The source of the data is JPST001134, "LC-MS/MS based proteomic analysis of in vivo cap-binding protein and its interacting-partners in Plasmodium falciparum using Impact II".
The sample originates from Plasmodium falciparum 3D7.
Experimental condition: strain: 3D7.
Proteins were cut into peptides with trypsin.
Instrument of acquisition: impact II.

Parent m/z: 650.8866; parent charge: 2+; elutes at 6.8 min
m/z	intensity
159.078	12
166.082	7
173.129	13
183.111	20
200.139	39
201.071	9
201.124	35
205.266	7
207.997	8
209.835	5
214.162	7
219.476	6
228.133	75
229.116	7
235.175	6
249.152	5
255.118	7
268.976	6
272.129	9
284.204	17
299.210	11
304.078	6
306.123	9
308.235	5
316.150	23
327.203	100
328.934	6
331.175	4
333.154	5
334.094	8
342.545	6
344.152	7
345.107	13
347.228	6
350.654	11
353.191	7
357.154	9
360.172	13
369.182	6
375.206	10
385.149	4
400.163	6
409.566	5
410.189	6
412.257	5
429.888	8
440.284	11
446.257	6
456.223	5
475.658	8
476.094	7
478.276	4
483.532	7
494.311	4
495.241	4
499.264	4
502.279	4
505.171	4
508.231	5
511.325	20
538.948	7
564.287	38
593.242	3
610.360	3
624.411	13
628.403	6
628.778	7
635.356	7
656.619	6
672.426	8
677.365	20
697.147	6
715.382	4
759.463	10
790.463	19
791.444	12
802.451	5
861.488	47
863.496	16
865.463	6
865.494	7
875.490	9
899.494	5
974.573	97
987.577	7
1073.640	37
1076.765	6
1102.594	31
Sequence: NLVLAIIGC[+57.0215]SLK (prob. 99%)
Mods: carbamidomethylation on C9
Monoisotopic mass: 1299.7584 Da
Error: +0.2 ppm
Share of listed intensity explained: 51%
Backbone bonds with an ion: 7 of 11
Protein match: Eukaryotic translation initiation factor 4E (PF3D7_0315100, O97266)
Position in protein: 146-157
Specificity: one end was not made by the enzyme
Assigned peaks: 173.129 int SL-CO | 200.139 a2 | 201.124 int SL | 228.133 b2 | 299.210 a3 | 327.203 b3 | 347.228 y3 | 440.284 b4 | 511.325 b5 | 564.287 y5 | 624.411 b6 | 677.365 y6 | 790.463 y7 | 861.488 y8 | 974.573 y9 | 1073.640 y10